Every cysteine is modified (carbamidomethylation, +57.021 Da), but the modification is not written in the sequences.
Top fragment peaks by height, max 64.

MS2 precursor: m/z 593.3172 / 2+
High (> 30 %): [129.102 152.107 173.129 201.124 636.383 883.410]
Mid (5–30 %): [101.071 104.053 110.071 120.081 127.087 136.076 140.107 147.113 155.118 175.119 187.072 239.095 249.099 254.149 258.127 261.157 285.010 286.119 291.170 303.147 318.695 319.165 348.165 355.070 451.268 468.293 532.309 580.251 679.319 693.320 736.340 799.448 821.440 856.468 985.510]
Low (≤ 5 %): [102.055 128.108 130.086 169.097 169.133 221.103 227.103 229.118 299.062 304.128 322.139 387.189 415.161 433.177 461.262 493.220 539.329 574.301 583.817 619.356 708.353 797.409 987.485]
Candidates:
1. TVEGYPAPK(cr)R [0.99]
Modified residues: crotonylation on K9 | Chemical formula: C54H84N14O16 | Share of listed intensity explained: 43% | Bonds covered: 7 of 9 | Protein's organism: Escherichia coli | Measured neutral mass: 1184.620 Da
Ion assignments:
m/z 102.055: immonium E
m/z 136.076: immonium Y
m/z 169.097: int PA
m/z 173.129: a2
m/z 175.119: y1
m/z 187.072: int EG
m/z 201.124: b2
m/z 229.118: int VE
m/z 318.695: y5^2+
m/z 387.189: b4
m/z 451.268: y3-NH3
m/z 468.293: y3
m/z 539.329: y4
m/z 619.356: y5-NH3
m/z 636.383: y5
m/z 799.448: y6
m/z 856.468: y7
m/z 985.510: y8

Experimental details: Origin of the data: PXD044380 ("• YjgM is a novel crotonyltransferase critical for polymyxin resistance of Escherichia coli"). The sample material stems from Escherichia coli. The study asks whether lysine crotonylation occurs in Escherichia coli and how the crotonyltransferase YjgM affects polymyxin resistance through crotonylation of PmrA. Crotonylated peptides were enriched from whole-cell protein digests and analysed by LC-MS/MS. Only one wild-type run is deposited here. Sample details: material: whole-cell protein; genotype: wild type; extract: crotonyl-lysine peptide enrichment. Proteins were proteolysed with trypsin. Fragmentation: HCD; instrument: Q Exactive.